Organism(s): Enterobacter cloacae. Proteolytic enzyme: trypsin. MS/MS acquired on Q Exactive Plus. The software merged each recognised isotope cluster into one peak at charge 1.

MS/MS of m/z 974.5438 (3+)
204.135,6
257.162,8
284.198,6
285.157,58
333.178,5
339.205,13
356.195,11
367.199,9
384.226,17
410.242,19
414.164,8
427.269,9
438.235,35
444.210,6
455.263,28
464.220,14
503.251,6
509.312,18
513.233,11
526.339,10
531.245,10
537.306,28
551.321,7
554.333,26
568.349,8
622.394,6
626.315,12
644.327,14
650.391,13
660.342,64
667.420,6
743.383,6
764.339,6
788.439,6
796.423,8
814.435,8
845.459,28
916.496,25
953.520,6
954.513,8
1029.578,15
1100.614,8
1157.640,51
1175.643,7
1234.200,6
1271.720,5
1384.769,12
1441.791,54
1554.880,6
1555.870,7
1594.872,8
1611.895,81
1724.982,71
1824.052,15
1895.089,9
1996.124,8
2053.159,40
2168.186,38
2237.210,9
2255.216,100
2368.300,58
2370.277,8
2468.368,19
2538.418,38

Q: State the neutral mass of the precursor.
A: Neutral mass = 3 × (m/z − 1.00728) = 2920.610 Da.

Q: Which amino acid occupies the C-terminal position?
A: Lysine (K).

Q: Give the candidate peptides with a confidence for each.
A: GNLVAVISN[Deamidated]GTAVLGLGNIGALAGKPVMEGK, 90%

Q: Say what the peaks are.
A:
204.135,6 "y2"
257.162,8 "a3"
284.198,6 "int(LVA)"
285.157,58 "b3"
333.178,5 "y3"
339.205,13 "unknown"
356.195,11 "int(NIGA)"
367.199,9 "b4-NH3"
384.226,17 "b4"
410.242,19 "unknown"
414.164,8 "unknown"
427.269,9 "a5"
438.235,35 "b5-NH3"
444.210,6 "unknown"
455.263,28 "b5"
464.220,14 "y4"
503.251,6 "unknown"
509.312,18 "unknown"
513.233,11 "unknown"
526.339,10 "a6"
531.245,10 "unknown"
537.306,28 "b6-NH3"
551.321,7 "unknown"
554.333,26 "b6"
568.349,8 "unknown"
622.394,6 "unknown"
626.315,12 "unknown"
644.327,14 "unknown"
650.391,13 "b7-NH3"
660.342,64 "y6"
667.420,6 "b7"
743.383,6 "unknown"
764.339,6 "unknown"
788.439,6 "y7"
796.423,8 "unknown"
814.435,8 "unknown"
845.459,28 "y8"
916.496,25 "y9"
953.520,6 "unknown"
954.513,8 "unknown"
1029.578,15 "y10"
1100.614,8 "y11"
1157.640,51 "y12"
1175.643,7 "y25-H2O(2+)"
1234.200,6 "y26(2+)"
1271.720,5 "unknown"
1384.769,12 "y14"
1441.791,54 "y15"
1554.880,6 "y16"
1555.870,7 "y16 M+1"
1594.872,8 "y17-NH3"
1611.895,81 "y17"
1724.982,71 "y18"
1824.052,15 "y19"
1895.089,9 "y20"
1996.124,8 "y21"
2053.159,40 "y22"
2168.186,38 "y23"
2237.210,9 "y24-H2O"
2255.216,100 "y24"
2368.300,58 "y25"
2370.277,8 "unknown"
2468.368,19 "unknown"
2538.418,38 "y27"

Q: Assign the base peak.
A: The ion y24 gives the peak at m/z 2255.216; it corresponds to the last 24 residues (SNGTAVLGLGNIGALAGKPVMEGK), charge 1+.